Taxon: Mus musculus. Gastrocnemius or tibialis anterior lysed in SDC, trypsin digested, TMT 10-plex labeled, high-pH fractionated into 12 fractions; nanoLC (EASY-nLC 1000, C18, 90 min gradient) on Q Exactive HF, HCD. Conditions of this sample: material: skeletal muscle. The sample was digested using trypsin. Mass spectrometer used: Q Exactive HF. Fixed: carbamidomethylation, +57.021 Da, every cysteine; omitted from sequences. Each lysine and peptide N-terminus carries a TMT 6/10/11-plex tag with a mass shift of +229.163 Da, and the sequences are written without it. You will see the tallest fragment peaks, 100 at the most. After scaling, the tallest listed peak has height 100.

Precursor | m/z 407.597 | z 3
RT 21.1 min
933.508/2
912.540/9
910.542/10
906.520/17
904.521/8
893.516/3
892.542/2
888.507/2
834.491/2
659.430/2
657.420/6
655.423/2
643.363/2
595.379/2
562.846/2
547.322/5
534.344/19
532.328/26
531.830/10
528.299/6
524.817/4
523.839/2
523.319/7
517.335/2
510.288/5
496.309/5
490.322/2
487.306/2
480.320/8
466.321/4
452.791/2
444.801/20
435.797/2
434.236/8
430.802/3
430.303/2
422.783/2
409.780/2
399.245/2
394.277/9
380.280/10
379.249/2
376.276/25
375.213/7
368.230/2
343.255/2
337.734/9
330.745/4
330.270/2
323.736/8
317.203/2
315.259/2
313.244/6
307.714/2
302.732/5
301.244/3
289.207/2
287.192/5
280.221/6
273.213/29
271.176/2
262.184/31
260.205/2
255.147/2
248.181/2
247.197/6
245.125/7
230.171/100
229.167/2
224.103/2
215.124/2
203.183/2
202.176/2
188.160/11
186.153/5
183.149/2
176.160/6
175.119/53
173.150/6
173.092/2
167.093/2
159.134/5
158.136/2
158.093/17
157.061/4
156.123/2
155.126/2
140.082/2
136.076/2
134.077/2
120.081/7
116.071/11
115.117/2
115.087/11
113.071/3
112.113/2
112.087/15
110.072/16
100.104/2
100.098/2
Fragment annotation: 112.087 -> immonium R-NH3, 158.093 -> y1-NH3, 175.119 -> y1, 230.171 -> whole tag, 245.125 -> y2-NH3, 289.207 -> a1, 317.203 -> b1, 337.734 -> b2²⁺, 394.277 -> b3²⁺, 434.236 -> y4, 435.797 -> b4-H2O²⁺, 444.801 -> b4²⁺, 452.791 -> y6²⁺, 480.320 -> b5²⁺, 523.839 -> b6²⁺, 547.322 -> y5
Best candidate: SKITASR (confidence 70%); alternatively SKLTASR (confidence 30%)
These differ only by I and L, which have the same mass.